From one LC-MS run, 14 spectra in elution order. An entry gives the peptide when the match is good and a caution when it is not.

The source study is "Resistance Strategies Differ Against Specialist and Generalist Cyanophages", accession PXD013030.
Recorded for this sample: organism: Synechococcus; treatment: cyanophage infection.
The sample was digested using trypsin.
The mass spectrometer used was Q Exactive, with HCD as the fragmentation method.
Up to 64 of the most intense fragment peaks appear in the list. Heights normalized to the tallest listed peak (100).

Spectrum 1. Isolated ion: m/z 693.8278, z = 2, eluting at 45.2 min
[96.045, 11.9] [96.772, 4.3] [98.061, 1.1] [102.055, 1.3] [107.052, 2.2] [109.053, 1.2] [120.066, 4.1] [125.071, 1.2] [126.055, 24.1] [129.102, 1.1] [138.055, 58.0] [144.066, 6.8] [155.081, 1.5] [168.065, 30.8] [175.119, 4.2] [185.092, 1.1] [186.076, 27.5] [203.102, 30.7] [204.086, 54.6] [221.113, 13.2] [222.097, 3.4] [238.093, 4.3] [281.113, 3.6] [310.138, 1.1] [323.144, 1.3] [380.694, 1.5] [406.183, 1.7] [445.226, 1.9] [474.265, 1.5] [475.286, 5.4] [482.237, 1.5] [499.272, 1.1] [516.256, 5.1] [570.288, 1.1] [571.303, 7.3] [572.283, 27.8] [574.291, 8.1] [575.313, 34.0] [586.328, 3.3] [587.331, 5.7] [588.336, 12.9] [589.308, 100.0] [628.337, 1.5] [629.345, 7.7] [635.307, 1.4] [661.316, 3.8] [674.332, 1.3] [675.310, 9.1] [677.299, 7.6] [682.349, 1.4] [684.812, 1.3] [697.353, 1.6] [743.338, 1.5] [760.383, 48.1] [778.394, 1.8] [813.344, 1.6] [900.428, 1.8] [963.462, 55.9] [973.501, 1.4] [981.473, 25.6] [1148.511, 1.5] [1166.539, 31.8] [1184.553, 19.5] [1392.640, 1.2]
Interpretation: no reliable match

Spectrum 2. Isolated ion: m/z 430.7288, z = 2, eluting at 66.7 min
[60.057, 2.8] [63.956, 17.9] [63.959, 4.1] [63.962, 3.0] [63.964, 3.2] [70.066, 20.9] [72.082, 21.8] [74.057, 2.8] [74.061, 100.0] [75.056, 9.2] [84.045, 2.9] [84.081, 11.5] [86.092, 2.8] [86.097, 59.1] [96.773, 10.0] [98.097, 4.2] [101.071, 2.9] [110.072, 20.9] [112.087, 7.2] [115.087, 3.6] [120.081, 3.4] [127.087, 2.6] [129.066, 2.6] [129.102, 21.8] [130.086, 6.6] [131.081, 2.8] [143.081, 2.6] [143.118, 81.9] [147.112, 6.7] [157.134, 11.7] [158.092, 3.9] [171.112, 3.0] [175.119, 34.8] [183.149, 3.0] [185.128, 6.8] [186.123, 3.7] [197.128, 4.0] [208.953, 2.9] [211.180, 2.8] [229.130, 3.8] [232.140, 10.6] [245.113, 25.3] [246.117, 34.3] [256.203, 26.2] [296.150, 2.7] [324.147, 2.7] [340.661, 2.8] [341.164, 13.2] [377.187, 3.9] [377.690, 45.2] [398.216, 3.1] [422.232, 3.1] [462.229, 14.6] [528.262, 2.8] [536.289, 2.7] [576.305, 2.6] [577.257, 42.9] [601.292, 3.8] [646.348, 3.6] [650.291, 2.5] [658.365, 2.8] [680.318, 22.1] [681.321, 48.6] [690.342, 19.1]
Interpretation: AVLDTEGR
Est. probability: 70%
Identified fragments:
175.119: y1
232.140: y2
462.229: y4
577.257: y5
690.342: y6
171.112: b2
158.092: y1-17
143.118: a2
256.203: a3
72.082: imm. V
74.061: imm. T
84.045: imm. E-18
86.097: imm. L/I
112.087: imm. R-17

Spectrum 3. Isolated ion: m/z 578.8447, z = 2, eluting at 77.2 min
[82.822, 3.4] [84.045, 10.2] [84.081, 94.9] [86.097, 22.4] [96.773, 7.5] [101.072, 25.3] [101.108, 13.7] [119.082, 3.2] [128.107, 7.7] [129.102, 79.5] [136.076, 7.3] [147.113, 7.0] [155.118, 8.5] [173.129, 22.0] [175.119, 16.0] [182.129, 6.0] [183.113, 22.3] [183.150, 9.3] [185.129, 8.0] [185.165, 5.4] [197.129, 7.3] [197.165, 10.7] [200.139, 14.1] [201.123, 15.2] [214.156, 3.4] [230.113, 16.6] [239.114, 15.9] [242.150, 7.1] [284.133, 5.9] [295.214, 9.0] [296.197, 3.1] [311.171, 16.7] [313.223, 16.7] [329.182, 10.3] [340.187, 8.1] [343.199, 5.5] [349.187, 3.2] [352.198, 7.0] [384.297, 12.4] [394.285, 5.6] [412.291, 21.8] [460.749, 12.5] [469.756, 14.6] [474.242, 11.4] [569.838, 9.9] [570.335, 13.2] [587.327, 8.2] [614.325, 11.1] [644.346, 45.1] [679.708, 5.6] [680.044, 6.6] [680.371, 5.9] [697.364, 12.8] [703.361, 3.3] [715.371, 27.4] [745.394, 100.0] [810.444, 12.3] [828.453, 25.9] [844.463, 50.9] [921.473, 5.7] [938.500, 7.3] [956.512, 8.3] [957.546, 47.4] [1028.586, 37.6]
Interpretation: KALVTGIANNR
Est. probability: 99%
Monoisotopic mass: 1155.6724 Da; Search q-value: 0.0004
Identified fragments:
175.119: y1
474.242: y4
587.327: y5
644.346: y6
745.394: y7
844.463: y8
957.546: y9
1028.586: y10
200.139: b2
313.223: b3
412.291: b4
182.129: b2-18
183.113: b2-17
295.214: b3-18
296.197: b3-17
394.285: b4-18
101.108: a1
384.297: a4
569.838: prec-18(2+)
570.335: prec-17(2+)
173.129: int(VT-28)
185.129: int(AL)
201.123: int(VT)
242.150: int(GIA)
343.199: int(TGIA)
84.081: imm. K-17
86.097: imm. L/I

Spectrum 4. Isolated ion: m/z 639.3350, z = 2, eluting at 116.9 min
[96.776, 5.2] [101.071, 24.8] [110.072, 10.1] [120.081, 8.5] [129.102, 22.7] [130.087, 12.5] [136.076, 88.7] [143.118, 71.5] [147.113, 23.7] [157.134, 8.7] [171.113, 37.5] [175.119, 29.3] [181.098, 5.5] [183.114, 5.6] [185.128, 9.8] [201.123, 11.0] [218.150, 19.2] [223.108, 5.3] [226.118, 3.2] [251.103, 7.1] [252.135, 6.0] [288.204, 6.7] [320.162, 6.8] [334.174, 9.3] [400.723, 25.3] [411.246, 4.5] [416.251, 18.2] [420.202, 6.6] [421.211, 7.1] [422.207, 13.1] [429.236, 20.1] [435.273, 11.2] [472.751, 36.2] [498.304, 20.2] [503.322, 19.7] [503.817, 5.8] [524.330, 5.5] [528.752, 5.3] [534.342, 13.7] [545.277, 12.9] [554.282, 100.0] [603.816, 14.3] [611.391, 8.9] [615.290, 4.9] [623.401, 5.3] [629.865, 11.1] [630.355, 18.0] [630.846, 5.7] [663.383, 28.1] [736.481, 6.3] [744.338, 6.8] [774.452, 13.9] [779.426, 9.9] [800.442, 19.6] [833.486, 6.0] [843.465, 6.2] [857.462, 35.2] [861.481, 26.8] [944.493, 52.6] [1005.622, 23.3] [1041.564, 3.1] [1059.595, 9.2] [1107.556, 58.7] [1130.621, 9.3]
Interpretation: AVYSGHEVFLR
Est. probability: 99%
Monoisotopic mass: 1276.6564 Da; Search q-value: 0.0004
Identified fragments:
175.119: y1
288.204: y2
435.273: y3
534.342: y4
663.383: y5
800.442: y6
400.723: y6(2+)
857.462: y7
429.236: y7(2+)
944.493: y8
472.751: y8(2+)
1107.556: y9
554.282: y9(2+)
603.816: y10(2+)
171.113: b2
334.174: b3
421.211: b4
615.290: b6
744.338: b7
422.207: b8(2+)
545.277: y9-18(2+)
143.118: a2
223.108: int(YS-28)
251.103: int(YS)
110.072: imm. H
120.081: imm. F
136.076: imm. Y

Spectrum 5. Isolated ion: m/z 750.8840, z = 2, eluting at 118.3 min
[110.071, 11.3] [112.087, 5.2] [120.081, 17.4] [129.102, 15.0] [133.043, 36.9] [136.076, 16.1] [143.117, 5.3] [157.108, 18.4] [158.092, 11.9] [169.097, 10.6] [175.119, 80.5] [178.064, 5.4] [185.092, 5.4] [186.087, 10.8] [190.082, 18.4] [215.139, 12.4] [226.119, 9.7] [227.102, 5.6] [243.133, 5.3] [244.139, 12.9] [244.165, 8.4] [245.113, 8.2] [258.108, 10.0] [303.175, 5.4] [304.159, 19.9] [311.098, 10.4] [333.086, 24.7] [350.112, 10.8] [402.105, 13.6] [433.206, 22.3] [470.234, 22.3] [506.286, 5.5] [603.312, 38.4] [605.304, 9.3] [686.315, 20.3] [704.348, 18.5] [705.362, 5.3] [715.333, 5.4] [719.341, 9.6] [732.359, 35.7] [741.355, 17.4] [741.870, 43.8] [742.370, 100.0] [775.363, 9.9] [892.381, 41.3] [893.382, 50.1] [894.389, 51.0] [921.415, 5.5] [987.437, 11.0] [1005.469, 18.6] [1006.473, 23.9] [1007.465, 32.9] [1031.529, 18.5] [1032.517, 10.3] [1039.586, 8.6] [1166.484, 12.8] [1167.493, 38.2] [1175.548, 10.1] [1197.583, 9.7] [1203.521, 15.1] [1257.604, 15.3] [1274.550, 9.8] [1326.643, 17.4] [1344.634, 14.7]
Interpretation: RSPEGGVQC[Carbamidomethyl]ILER
Est. probability: 90%
Monoisotopic mass: 1499.7515 Da; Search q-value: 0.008
Identified fragments:
175.119: y1
304.159: y2
1031.529: y9
1257.604: y11
1344.634: y12
244.139: b2
470.234: b4
1197.583: b11
1326.643: b12
157.108: y1-18
158.092: y1-17
741.870: prec-18(2+)
742.370: prec-17(2+)
112.087: imm. R-17
133.043: imm. C(cam)

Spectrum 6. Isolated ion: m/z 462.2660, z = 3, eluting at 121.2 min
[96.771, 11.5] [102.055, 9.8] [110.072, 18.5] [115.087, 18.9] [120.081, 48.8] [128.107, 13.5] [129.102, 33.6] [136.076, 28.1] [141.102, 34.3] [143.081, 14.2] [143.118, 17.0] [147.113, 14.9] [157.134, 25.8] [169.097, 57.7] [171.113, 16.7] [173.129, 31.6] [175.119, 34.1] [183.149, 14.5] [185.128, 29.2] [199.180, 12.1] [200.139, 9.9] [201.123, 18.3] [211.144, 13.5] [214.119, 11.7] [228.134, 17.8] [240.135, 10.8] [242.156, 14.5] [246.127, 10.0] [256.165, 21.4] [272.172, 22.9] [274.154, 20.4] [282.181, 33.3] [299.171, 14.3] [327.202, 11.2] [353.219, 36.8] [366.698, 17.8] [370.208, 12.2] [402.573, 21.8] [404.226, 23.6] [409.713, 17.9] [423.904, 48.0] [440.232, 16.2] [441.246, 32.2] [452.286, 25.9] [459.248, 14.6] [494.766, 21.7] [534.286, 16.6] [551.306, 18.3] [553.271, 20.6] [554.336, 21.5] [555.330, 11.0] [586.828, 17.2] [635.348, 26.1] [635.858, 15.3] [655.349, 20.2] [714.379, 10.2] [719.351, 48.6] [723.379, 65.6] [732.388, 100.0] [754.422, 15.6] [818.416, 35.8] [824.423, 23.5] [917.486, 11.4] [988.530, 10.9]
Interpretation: AAAINIVPTSTGAAK
Est. probability: 99%
Monoisotopic mass: 1383.7722 Da; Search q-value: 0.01
Identified fragments:
147.113: y1
534.286: y6
732.388: y8
366.698: y8(2+)
143.081: b2
214.119: b3
327.202: b4
441.246: b5
129.102: y1-18
200.139: y2-18
201.123: y2-17
714.379: y8-18
115.087: a2
256.165: int(AAI)
299.171: int(AIN)
370.208: int(AAIN)
Likely co-fragmented peptide: IPALAVVGDM[Oxidation]KPR (3+, m/z 461.60): y1 175.119, b2 211.144, y2 272.172, b3 282.181, y6 719.351, y7 818.416, y8 917.486, y9 988.530

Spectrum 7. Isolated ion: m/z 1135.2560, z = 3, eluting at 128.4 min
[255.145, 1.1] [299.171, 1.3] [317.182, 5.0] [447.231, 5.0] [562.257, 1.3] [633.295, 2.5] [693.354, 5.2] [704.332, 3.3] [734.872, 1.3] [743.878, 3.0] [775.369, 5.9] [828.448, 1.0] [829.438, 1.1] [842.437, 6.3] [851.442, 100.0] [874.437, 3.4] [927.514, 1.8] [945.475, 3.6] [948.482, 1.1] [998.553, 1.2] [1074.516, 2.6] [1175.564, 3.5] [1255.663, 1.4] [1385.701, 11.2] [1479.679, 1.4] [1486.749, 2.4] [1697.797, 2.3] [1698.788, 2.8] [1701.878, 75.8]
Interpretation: unidentified

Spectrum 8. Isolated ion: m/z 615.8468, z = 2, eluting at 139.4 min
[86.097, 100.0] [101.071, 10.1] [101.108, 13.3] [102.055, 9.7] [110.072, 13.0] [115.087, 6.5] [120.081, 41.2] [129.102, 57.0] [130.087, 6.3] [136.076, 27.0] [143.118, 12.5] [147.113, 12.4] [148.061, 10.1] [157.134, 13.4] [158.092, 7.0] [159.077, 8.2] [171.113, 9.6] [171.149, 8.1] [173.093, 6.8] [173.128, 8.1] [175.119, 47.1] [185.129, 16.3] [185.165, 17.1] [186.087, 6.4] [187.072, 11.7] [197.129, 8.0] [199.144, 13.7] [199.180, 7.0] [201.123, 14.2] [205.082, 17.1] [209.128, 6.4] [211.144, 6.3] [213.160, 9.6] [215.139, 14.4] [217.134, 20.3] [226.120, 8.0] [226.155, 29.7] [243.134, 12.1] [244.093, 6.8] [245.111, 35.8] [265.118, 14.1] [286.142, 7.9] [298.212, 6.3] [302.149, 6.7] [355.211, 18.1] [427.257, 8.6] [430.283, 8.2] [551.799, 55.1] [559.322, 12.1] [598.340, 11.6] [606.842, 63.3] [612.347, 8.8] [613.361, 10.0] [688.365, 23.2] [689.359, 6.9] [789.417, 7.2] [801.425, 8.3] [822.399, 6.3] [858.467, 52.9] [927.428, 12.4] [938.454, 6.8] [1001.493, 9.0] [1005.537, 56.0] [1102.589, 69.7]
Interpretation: KPFGLEELAAR
Est. probability: 99%
Monoisotopic mass: 1229.6768 Da; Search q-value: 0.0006
Identified fragments:
175.119: y1
430.283: y4
559.322: y5
688.365: y6
858.467: y8
1005.537: y9
1102.589: y10
551.799: y10(2+)
226.155: b2
158.092: y1-17
209.128: b2-17
355.211: b3-18
101.108: a1
606.842: prec-18(2+)
143.118: int(GL-28)
157.134: int(LA-28)
171.113: int(GL)
185.129: int(LA)
215.139: int(LE-28)
243.134: int(LE)
302.149: int(PFG)
86.097: imm. L/I
102.055: imm. E
120.081: imm. F

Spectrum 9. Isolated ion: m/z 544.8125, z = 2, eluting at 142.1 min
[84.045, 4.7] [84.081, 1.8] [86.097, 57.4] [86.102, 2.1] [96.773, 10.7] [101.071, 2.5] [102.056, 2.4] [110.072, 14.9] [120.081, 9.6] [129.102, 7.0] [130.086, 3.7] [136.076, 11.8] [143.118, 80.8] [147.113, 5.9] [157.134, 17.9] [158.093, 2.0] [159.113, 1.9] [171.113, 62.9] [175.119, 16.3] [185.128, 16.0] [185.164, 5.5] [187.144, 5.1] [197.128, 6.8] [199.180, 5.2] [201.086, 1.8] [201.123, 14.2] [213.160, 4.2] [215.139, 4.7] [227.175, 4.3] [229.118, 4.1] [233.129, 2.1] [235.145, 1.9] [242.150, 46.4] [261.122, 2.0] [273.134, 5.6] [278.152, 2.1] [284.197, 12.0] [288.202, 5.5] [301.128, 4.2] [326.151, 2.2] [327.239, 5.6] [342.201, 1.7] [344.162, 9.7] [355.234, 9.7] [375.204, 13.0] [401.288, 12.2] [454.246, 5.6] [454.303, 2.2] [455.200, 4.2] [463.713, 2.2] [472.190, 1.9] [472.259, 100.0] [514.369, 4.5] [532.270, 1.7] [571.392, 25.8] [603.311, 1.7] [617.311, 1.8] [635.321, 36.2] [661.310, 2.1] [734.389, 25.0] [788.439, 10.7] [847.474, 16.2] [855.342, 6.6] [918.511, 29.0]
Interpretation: AVALVYPPMK
Est. probability: 99%
Monoisotopic mass: 1087.6100 Da; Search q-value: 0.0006
Identified fragments:
147.113: y1
278.152: y2
375.204: y3
472.259: y4
635.321: y5
734.389: y6
847.474: y7
918.511: y8
171.113: b2
242.150: b3
355.234: b4
454.303: b5
129.102: y1-18
130.086: y1-17
454.246: y4-18
143.118: a2
327.239: a4
157.134: int(AL-28)
185.128: int(AL)
185.164: int(LV-28)
213.160: int(LV)
233.129: int(YP-28)
261.122: int(YP)
284.197: int(VAL)
326.151: int(PPM)
84.081: imm. K-17
86.097: imm. L/I
136.076: imm. Y

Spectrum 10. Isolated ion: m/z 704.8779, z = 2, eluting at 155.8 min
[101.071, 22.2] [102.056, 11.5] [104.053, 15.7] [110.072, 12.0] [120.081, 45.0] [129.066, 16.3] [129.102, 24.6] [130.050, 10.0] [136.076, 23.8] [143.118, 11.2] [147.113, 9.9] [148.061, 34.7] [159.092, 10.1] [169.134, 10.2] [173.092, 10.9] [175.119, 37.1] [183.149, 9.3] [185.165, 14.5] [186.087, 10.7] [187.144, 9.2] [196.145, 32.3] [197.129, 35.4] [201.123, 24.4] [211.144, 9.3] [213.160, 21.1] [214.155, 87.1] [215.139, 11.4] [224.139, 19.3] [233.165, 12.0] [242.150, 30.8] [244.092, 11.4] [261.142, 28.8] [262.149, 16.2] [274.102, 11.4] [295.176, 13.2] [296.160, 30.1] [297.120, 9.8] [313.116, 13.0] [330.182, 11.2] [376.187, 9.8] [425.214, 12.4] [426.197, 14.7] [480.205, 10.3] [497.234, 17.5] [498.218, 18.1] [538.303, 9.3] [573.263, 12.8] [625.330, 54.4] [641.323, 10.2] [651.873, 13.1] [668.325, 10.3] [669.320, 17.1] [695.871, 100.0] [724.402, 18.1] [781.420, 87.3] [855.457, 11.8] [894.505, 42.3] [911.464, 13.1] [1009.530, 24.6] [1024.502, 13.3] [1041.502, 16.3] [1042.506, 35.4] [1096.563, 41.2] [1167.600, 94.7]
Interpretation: QIASDLGVSLYSR
Est. probability: 99%
Monoisotopic mass: 1407.7358 Da; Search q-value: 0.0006
Identified fragments:
175.119: y1
262.149: y2
425.214: y3
538.303: y4
625.330: y5
724.402: y6
781.420: y7
894.505: y8
1009.530: y9
1096.563: y10
1167.600: y11
242.150: b2
224.139: b2-18
295.176: b3-18
296.160: b3-17
497.234: b5-18
498.218: b5-17
668.325: b7-17
101.071: a1
214.155: a2
695.871: prec-18(2+)
201.123: int(SL)
274.102: int(ASD)
136.076: imm. Y

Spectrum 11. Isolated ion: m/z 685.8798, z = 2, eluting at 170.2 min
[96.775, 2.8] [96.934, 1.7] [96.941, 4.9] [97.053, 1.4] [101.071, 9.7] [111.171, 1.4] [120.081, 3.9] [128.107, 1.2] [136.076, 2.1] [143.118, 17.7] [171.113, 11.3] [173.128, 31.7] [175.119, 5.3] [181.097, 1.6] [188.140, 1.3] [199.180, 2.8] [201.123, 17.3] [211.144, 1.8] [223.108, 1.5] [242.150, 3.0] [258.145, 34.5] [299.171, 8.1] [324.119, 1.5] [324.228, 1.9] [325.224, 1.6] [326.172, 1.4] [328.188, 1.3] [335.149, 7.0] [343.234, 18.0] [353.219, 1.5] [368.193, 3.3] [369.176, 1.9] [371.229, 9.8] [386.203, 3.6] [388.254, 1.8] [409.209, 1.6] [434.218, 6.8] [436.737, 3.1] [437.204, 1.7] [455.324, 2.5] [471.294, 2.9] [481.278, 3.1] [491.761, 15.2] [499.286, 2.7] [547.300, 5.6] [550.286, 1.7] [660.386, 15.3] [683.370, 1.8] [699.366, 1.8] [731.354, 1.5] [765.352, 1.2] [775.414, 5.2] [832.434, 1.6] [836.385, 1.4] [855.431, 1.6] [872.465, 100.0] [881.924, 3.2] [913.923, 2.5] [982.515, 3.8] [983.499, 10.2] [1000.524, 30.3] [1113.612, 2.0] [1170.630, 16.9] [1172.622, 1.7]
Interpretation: SIGIQPDLLVC[Carbamidomethyl]R
Est. probability: 50%
Other possibilities: SIGIQPDILVC[Carbamidomethyl]R (confidence 50%)
Mass alone cannot separate the I and L versions.
Identified fragments for the first candidate:
175.119: y1
335.149: y2
434.218: y3
547.300: y4
660.386: y5
775.414: y6
872.465: y7
436.737: y7(2+)
1000.524: y8
1113.612: y9
1170.630: y10
201.123: b2
258.145: b3
371.229: b4
499.286: b5
855.431: y7-17
982.515: y8-18
983.499: y8-17
491.761: y8-18(2+)
353.219: b4-18
481.278: b5-18
173.128: a2
343.234: a4
471.294: a5
143.118: int(IG-28)
171.113: int(IG)
242.150: int(IQ)
299.171: int(GIQ)
326.172: int(PDL)
101.071: imm. Q

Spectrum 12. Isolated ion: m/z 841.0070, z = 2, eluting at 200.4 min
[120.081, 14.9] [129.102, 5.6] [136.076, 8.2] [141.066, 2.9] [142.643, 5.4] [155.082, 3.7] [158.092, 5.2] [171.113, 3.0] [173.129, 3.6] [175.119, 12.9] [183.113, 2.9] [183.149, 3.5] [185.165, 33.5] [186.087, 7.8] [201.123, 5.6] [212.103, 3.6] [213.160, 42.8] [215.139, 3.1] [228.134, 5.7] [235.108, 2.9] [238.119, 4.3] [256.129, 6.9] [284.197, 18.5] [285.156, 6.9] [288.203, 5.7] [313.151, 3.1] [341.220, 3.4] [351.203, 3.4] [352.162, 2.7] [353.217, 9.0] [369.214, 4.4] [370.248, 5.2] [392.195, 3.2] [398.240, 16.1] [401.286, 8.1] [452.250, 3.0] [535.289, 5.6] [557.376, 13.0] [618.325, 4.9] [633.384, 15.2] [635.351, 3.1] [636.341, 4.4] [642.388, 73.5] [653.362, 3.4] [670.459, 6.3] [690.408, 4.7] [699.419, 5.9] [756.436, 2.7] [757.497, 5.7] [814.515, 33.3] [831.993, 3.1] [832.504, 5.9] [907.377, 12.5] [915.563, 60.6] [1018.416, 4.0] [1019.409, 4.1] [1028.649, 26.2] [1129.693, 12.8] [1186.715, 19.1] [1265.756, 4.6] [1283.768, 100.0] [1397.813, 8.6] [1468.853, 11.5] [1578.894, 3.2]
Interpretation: IVANPGTITGSIGVILR
Est. probability: 99%
Monoisotopic mass: 1679.9934 Da; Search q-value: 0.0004
Identified fragments:
175.119: y1
288.203: y2
401.286: y3
557.376: y5
670.459: y6
757.497: y7
814.515: y8
915.563: y9
1028.649: y10
1129.693: y11
1186.715: y12
1283.768: y13
642.388: y13(2+)
1397.813: y14
1468.853: y15
213.160: b2
284.197: b3
398.240: b4
653.362: b7
158.092: y1-17
1265.756: y13-18
633.384: y13-18(2+)
690.408: y14-18(2+)
535.289: b6-17
635.351: b7-18
636.341: b7-17
185.165: a2
370.248: a4
831.993: prec-18(2+)
155.082: int(PG)
171.113: int(VA)
173.129: int(SI-28)
183.113: int(SI-18)
186.087: int(AN)
201.123: int(SI)
212.103: int(NP)
215.139: int(TI)
238.119: int(PGT-18)
256.129: int(PGT)
285.156: int(VAN)
369.214: int(PGTI)

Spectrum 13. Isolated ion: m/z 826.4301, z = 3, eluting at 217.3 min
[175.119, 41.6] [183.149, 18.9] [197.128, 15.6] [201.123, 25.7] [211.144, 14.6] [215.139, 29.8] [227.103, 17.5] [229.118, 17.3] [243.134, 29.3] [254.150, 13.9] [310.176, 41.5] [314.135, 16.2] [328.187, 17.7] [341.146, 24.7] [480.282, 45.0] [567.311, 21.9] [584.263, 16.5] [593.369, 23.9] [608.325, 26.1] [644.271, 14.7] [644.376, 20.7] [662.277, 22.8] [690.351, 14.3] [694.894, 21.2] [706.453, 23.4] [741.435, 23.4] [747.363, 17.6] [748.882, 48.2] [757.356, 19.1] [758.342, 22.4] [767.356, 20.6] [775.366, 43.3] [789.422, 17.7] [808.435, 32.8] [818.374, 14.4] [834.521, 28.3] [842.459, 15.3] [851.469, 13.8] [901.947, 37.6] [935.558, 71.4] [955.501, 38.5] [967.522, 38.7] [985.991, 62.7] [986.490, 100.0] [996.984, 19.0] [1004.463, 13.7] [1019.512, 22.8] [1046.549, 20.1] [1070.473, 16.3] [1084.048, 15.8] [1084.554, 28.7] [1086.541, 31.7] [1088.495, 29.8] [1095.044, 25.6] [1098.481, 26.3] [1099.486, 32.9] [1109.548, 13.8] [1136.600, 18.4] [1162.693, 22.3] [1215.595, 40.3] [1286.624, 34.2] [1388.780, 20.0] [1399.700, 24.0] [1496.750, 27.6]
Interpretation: not identified

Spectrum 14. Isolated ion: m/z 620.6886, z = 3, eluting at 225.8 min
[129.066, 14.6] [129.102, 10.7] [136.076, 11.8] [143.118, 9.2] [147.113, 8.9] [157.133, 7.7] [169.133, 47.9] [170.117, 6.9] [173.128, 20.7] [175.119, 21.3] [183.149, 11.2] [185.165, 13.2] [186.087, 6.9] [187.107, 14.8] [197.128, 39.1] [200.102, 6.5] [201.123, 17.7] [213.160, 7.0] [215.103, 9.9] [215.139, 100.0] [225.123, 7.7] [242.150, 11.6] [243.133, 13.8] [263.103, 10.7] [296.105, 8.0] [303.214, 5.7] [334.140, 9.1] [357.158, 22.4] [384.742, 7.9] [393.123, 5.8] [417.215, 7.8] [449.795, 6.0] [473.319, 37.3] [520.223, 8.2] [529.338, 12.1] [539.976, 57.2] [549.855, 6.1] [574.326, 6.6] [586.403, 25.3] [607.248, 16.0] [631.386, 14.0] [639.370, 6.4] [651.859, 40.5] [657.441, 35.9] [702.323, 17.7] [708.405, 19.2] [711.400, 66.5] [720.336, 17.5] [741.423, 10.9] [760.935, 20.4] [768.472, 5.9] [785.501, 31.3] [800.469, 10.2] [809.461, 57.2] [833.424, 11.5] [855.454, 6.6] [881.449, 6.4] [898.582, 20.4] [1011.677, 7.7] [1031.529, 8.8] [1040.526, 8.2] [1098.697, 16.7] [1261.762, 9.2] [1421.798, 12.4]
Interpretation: EIPVC[Carbamidomethyl]YSILQALGLRK
Est. probability: 99%
Monoisotopic mass: 1859.0339 Da; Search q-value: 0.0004
Identified fragments:
147.113: y1
303.214: y2
473.319: y4
586.403: y5
657.441: y6
785.501: y7
898.582: y8
449.795: y8(2+)
1011.677: y9
1098.697: y10
549.855: y10(2+)
1261.762: y11
631.386: y11(2+)
1421.798: y12
711.400: y12(2+)
760.935: y13(2+)
809.461: y14(2+)
539.976: y14(3+)
243.133: b2
129.102: y1-18
768.472: y7-17
384.742: y7-17(2+)
225.123: b2-18
215.139: a2
169.133: int(PV-28)
173.128: int(SI-28)
197.128: int(PV)
200.102: int(QA)
201.123: int(SI)
242.150: int(LQ)
357.158: int(PVC[Carbamidomethyl])
520.223: int(PVC[Carbamidomethyl]Y)
720.336: int(PVC[Carbamidomethyl]YSI)
136.076: imm. Y